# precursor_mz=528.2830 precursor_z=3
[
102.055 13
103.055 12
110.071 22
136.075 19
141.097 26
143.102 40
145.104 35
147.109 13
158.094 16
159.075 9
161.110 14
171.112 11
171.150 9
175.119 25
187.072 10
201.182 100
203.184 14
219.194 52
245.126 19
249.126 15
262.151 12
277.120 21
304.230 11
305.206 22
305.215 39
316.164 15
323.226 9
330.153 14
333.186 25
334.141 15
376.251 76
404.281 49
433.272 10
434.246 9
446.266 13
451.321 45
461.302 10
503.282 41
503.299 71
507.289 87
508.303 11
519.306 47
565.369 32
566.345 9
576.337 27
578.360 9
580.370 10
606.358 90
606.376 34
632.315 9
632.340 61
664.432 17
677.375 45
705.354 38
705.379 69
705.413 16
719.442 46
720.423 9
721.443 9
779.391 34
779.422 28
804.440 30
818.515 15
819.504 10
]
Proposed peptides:
1) (+304.21)-VN(+0.98)GEVFEGIASR | 0.99
Mods: an iTRAQ 8-plex tag on the N-terminus and deamidation on N2
Intensity explained: 35%
Bond coverage: 11 of 11
Observed mass: 1581.827 Da
Explained peaks: 102.055: imm E | 158.094: y1-NH3 | 175.119: y1 | 245.126: y2-NH3 | 262.151: y2 | 305.215: tag ion | 316.164: y3-NH3 | 333.186: y3 | 334.141: FEG internal | 404.281: b1 | 446.266: y4 | 503.299: y5 | 519.306: b2 | 576.337: b3 | 632.340: y6 | 677.375: a4 | 705.379: b4 | 779.391: y7 | 804.440: b5

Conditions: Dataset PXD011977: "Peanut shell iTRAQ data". The analysed material came from Arachis hypogaea. Recorded for this sample: run type: fraction series; material: shell; extract: high-pH reversed-phase peptide fraction; itraq channels: mixed treatment conditions. Proteolytic enzyme: trypsin. The spectra were recorded on TripleTOF 5600.